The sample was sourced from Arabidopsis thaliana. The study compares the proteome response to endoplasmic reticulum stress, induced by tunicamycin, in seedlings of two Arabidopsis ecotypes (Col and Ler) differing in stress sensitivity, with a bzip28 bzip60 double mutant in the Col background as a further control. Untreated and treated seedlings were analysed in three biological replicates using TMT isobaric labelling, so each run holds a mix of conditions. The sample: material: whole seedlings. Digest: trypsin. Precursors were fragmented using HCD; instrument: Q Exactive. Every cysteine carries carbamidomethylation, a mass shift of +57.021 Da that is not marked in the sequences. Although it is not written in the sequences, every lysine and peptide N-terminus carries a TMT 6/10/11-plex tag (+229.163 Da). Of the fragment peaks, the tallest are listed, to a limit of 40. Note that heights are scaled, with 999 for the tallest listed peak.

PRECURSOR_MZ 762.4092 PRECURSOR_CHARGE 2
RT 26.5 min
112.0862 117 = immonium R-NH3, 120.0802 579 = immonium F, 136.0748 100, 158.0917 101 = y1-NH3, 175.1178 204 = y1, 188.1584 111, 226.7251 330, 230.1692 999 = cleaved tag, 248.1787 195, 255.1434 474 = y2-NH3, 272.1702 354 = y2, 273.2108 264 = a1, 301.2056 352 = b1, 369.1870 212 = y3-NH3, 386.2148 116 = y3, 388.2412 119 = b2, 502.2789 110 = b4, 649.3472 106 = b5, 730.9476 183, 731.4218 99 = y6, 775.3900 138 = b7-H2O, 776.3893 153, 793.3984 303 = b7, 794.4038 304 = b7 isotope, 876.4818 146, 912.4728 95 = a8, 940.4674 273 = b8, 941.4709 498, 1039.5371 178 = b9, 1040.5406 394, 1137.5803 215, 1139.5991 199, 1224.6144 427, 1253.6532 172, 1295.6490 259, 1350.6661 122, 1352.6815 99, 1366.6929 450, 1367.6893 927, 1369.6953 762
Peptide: ASGGFGSFVVNPR [0.99]
Chemical formula: C66[13C]4H107N18[15N]O19
Share of listed intensity explained: 49%
Backbone bonds with an ion: 10 of 12
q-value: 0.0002
Observed mass: 1522.804 Da
Stretches of unproven order: G6-S7